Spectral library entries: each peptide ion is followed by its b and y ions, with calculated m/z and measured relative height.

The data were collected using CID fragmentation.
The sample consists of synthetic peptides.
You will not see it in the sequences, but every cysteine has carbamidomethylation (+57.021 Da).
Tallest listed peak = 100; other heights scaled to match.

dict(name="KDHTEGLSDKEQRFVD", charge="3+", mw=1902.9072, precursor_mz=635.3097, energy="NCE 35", mzs=[191.10,233.11,244.13,306.14,332.67,334.65,381.19,391.20,397.20,434.71,461.24,492.23,518.76,536.28,556.27,562.27,611.28,620.79,647.33,664.34,668.30,684.82,711.85,762.37,762.87,781.38,793.38,830.90,836.41,868.42,888.41,921.48,983.44,1036.51,1111.54,1123.54,1293.64,1422.69,1523.73,1524.74], intensities=[1,2,11,1,1,1,8,9,2,6,35,11,9,20,25,9,19,26,20,20,8,7,14,37,37,12,36,100,15,8,56,12,16,6,2,5,1,1,1,1], ann=["b3^2","y2","b2","b5^2","y5^2","b6^2","b3","b7^2","y6^2","b8^2","y7^2","b9^2","y8^2","y4","b10^2","y9^2","b5","b11^2","y11^2","y5","b6","b12^2","y12^2","y13^2","b13^2","b7","y6","y14^2","b14^2","b8","y15^2","y7","b9","y8","b10","y9","y11","y12","y13","b13"])

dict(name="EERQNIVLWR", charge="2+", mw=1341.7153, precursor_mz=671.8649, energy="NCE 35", mzs=[259.09,329.15,361.20,385.69,400.74,415.19,435.23,464.77,474.28,491.77,542.82,543.25,573.35,584.81,607.34,657.30,686.43,770.38,800.48,869.45,928.54,982.53,1084.64,1168.61,1213.68], intensities=[1,1,5,1,1,3,1,1,8,1,40,40,10,1,100,2,4,3,6,10,11,13,1,11,1], ann=["b2","b5^2","y2","b6^2","y6^2","b3","b7^2","y7^2","y3","b8^2","y8^2","b4","y4","b9^2","y9^2","b5","y5","b6","y6","b7","y7","b8","y8","b9","y9"])

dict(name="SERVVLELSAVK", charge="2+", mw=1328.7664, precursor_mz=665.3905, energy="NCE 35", mzs=[217.08,246.18,317.22,373.18,380.23,404.25,407.23,463.77,472.25,479.30,507.28,517.33,542.80,557.35,571.32,592.34,646.38,684.40,759.46,813.45,858.53,926.53,957.60,1013.56,1084.60,1113.70,1183.67], intensities=[1,11,8,9,1,15,4,7,4,1,12,34,8,52,10,3,12,14,14,62,12,27,15,20,100,1,91], ann=["b2","y2","y3","b3","y7^2","y4","b7^2","b8^2","b4","y9^2","b9^2","y5","b10^2","y10^2","b5","b11^2","y6","b6","y7","b7","y8","b8","y9","b9","b10","y10","b11"])

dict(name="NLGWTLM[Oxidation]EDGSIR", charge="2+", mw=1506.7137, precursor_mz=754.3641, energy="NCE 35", mzs=[228.13,285.16,288.20,375.24,412.18,432.26,471.24,519.25,547.28,572.28,612.29,640.80,676.33,685.37,697.34,823.36,832.40,936.45,961.44,1037.49,1076.47,1133.49,1220.53,1223.57,1280.59,1333.61], intensities=[5,10,3,7,2,12,18,4,11,12,20,35,24,13,22,41,8,33,10,100,7,3,6,20,46,16], ann=["b2","b3","y2","y3","y7^2","y4","b4","y9^2","y5","b5","y10^2","y11^2","y6","b6","y12^2","y7","b7","y8","b8","y9","b9","b10","b11","y10","y11","b12"])